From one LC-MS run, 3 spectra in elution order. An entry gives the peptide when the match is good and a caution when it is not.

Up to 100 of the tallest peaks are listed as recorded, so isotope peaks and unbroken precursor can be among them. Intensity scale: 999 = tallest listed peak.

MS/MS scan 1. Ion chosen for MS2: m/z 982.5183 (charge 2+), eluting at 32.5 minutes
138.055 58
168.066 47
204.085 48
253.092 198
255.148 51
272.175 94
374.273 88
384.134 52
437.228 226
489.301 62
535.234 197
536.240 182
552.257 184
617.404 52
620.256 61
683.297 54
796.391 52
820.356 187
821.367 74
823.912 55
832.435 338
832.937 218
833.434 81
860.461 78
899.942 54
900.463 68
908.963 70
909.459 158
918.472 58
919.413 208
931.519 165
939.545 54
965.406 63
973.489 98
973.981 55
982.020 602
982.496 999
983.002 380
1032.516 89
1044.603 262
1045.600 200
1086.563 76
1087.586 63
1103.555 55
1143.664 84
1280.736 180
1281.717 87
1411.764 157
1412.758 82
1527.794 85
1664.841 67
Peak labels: int(HD) at 253.092, a(2) at 272.175, y(3) at 374.273, int(HDM) at 384.134, b(3) at 437.228, y(4) at 489.301, b(4) at 552.257, y(5) at 617.404, b(5) at 683.297, b(6) at 820.356, y(14)-NH3++ at 823.912, y(14)++ at 832.435, y(14)++ isotope at 832.937, y(14)++ 2nd isotope at 833.434, b(15)-H2O++ at 899.942, b(15)-NH3++ at 900.463, b(15)++ at 908.963, b(15)++ isotope at 909.459, b(7) at 919.413, y(8) at 931.519, p-NH3++ at 973.489, p++ at 982.020, b(8) at 1032.516, y(9) at 1044.603, y(9) isotope at 1045.600, b(9) at 1103.555, y(10) at 1143.664, y(11) at 1280.736, y(12) at 1411.764, y(12) isotope at 1412.758
Best match: WIHDMHVIANEKDKVK picked at isotope +1, 0.99

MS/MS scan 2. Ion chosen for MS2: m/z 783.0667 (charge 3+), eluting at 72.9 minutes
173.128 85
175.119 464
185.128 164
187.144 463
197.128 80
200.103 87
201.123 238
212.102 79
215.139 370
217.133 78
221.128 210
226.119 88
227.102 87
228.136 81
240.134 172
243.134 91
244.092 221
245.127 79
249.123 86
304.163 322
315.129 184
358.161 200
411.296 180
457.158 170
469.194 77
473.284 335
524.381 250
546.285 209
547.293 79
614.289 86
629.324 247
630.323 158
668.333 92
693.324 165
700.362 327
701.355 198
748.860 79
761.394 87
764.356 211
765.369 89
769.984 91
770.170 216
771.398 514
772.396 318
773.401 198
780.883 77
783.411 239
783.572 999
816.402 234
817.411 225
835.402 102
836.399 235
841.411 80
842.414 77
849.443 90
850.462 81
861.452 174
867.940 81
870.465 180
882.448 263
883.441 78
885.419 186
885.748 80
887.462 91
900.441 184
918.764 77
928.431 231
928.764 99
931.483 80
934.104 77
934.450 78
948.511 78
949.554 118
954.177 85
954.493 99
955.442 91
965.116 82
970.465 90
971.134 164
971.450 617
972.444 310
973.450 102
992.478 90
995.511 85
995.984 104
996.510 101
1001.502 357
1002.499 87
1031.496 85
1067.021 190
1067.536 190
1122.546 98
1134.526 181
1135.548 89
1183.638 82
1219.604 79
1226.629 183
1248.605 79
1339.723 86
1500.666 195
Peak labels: y(1) at 175.119, a(2) at 187.144, b(2)-H2O at 197.128, b(2) at 215.139, int(EQG) at 315.129, y(4) at 473.284, y(6)-NH3 at 668.333, y(15)-NH3++ at 780.883, y(9)-H2O at 882.448, y(9) at 900.441, y(18)++ at 931.483, y(19)++ at 995.984, y(10) at 1001.502, y(10) isotope at 1002.499, y(20)++ at 1031.496, y(21)++ at 1067.021, b(11) at 1134.526
Best match: TLAAEQGVDLNLVTGTGPDGQIR, carrying a sodium ion in place of a proton (+21.982 Da) at an undetermined site, 0.40

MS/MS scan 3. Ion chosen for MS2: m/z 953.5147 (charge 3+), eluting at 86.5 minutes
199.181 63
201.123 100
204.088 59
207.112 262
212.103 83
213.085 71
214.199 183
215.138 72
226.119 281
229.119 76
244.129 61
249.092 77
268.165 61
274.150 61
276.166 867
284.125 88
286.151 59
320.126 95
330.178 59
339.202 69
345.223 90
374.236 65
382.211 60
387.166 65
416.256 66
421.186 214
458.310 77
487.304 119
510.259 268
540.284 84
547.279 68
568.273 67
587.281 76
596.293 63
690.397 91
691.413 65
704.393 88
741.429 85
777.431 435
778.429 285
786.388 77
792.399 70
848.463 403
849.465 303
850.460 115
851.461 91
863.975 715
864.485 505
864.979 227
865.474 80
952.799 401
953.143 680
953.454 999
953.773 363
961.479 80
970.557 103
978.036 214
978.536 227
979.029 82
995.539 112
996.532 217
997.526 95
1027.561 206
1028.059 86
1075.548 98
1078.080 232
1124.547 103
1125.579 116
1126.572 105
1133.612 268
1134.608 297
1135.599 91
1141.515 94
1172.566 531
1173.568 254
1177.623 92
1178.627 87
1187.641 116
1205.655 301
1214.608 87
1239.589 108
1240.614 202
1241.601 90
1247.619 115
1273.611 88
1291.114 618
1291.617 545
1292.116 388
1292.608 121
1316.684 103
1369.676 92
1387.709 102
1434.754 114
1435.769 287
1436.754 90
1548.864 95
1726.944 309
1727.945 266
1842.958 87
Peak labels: int(TM[+15.9949]A) at 320.126, b(4)-H2O at 339.202, y(3) at 374.236, b(8)-H2O at 786.388, y(15)++ at 863.975, y(17)++ at 978.036, y(17)++ isotope at 978.536, y(18)++ at 1027.561, y(18)++ isotope at 1028.059, y(19)++ at 1078.080, y(20)-NH3++ at 1133.612, y(21)++ at 1177.623, y(10) at 1187.641, y(11) at 1316.684, y(15) at 1726.944, y(15) isotope at 1727.945
Best match: VGVTM[+15.9949]AQTVIDPSLLEAC[+57.0215]VRDVLNIK picked at isotope +1, 0.90

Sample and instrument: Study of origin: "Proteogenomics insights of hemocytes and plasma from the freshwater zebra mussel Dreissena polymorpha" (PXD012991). Organism: Dreissena polymorpha. Proteogenomic study of zebra mussel hemolymph combining RNA-seq-derived protein databases with shotgun proteomics to discover immune proteins in hemocytes and plasma. Four hemolymph-derived protein samples were analysed. The digest was prepared with trypsin. The mass spectrometer used for acquisition was Q Exactive.